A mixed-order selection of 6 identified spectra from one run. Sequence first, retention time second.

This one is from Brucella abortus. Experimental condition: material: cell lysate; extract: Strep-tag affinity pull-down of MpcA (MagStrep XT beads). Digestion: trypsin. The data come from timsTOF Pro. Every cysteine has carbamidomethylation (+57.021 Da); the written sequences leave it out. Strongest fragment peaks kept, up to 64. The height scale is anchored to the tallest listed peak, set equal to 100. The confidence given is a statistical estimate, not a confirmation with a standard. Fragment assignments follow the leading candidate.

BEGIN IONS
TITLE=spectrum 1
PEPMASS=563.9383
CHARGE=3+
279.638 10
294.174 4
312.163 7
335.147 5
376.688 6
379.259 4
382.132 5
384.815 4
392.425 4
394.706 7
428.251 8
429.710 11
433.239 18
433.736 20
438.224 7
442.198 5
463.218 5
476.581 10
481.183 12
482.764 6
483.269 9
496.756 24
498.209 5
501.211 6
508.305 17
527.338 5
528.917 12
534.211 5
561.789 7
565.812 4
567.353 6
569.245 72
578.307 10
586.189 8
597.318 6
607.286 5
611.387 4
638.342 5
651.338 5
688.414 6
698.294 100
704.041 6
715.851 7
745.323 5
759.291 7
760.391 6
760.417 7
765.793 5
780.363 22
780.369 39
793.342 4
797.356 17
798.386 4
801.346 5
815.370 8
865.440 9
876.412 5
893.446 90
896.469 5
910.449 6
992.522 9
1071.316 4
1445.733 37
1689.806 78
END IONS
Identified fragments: {"y2": 335.147, "b3": 382.132, "b7-H2O 2+": 438.224, "VEAY internal": 463.218, "y3-NH3": 481.183, "b8 2+": 496.756, "y3": 498.209, "y4": 569.245, "y5": 698.294, "b6": 780.363, "y6": 797.356, "b7-NH3": 876.412, "b7": 893.446, "y7": 910.449, "b8": 992.522, "y11": 1445.733}
Peptide call: DEHRLELVEAYCR
Posterior probability: 0.99
Retention time: 28.4 min

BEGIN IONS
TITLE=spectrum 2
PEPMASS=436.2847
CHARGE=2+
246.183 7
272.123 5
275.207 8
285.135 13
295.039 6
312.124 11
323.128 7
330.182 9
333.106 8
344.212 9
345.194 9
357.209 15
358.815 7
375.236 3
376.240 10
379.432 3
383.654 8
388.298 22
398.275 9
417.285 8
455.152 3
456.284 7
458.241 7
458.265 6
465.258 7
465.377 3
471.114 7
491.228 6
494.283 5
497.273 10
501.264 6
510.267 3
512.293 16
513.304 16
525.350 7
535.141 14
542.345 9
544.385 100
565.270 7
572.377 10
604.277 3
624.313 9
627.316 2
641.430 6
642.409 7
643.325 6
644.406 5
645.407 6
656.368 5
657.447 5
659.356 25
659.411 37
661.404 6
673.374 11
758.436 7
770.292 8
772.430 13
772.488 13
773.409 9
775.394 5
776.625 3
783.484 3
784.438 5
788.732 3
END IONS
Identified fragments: {"DGV internal": 272.123, "y2": 275.207, "y3": 388.298, "GVLK internal": 398.275, "y5": 544.385, "y6": 659.411, "y7": 772.488}
Peptide call: VIDGVLKK
Posterior probability: 0.98
Retention time: 15.9 min

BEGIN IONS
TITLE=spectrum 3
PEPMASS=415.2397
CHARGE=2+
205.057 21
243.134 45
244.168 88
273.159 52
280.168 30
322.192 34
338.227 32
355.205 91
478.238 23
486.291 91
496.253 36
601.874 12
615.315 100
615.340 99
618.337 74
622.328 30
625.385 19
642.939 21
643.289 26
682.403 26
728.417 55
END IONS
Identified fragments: {"y2": 244.168, "y4": 486.291, "y5": 615.340, "y6": 728.417}
Peptide call: TLELEPK
Posterior probability: 0.99
Retention time: 21.4 min

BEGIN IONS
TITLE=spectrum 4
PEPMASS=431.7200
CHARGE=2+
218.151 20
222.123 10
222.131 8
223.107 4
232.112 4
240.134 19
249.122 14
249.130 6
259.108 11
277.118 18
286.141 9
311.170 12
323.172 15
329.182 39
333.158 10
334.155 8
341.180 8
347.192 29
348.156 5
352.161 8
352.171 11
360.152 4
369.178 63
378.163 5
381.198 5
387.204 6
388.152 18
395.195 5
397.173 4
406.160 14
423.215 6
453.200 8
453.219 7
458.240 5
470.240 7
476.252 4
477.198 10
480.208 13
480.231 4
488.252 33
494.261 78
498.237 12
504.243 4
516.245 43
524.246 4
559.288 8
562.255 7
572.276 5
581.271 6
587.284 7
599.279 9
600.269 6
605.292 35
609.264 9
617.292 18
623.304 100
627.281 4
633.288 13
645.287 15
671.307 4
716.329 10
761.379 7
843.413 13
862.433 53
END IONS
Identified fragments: {"y2": 218.151, "b2-H2O": 222.123, "b2-NH3": 223.107, "b2": 240.134, "EF-CO internal": 249.122, "EF-H2O internal": 259.108, "EF internal": 277.118, "y3-H2O": 329.182, "a3": 341.180, "y3": 347.192, "FEA internal": 348.156, "b3": 369.178, "EFE-H2O internal": 388.152, "EFE internal": 406.160, "y4-H2O": 476.252, "EFEA internal": 477.198, "a4": 488.252, "y4": 494.261, "b4-H2O": 498.237, "b4": 516.245, "y5-H2O": 605.292, "a5": 617.292, "y5": 623.304, "b5-H2O": 627.281, "b5": 645.287, "b6": 716.329, "parent": 862.433}
Peptide call: [Gln->pyro-Glu]-QKEFEAK
Posterior probability: 0.99
Retention time: 12.4 min

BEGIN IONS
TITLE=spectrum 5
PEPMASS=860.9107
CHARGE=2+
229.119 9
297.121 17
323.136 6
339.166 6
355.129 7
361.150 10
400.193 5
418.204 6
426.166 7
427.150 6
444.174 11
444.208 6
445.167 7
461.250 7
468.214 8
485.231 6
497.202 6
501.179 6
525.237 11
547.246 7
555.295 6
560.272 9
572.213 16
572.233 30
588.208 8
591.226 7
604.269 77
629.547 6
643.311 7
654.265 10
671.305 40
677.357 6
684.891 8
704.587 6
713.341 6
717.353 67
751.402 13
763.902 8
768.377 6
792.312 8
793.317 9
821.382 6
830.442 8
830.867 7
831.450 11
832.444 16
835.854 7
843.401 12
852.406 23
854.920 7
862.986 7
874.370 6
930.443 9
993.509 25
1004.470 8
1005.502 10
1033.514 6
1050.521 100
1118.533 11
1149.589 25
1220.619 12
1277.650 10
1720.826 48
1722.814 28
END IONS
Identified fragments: {"y3-H2O": 400.193, "y3": 418.204, "b4-H2O": 426.166, "b4-NH3": 427.150, "b4": 444.174, "y4": 547.246, "b6": 572.233, "y5": 604.269, "b7-NH3": 654.265, "b7": 671.305, "y6": 717.353, "y7": 830.442, "parent-NH3 2+": 852.406, "b9-NH3": 874.370, "y8": 993.509, "b10": 1004.470, "y9": 1050.521, "y10": 1149.589, "y11": 1220.619, "y12": 1277.650, "parent": 1720.826}
Peptide call: GEEQGAVGYLIGEENR
Posterior probability: 0.99
Retention time: 35.3 min

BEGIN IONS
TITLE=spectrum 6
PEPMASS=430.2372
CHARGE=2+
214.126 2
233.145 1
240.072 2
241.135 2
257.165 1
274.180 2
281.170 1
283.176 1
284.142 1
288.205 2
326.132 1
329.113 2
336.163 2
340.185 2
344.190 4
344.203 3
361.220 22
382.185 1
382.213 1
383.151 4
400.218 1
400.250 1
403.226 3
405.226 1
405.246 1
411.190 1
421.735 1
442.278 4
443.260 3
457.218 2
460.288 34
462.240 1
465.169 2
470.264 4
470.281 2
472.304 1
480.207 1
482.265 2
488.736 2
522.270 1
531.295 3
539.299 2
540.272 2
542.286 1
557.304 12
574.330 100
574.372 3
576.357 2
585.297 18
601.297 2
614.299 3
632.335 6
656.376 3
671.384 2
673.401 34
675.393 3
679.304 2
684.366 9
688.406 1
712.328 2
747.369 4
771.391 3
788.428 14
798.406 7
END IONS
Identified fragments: {"y3-NH3": 344.190, "y3": 361.220, "VNVS internal": 400.218, "y4-H2O": 442.278, "y4-NH3": 443.260, "y4": 460.288, "y5-NH3": 557.304, "y5": 574.330, "y6-NH3": 656.376, "y6": 673.401, "y7": 788.428}
Peptide call: ADVNVSVR
Posterior probability: 0.99
Retention time: 15.9 min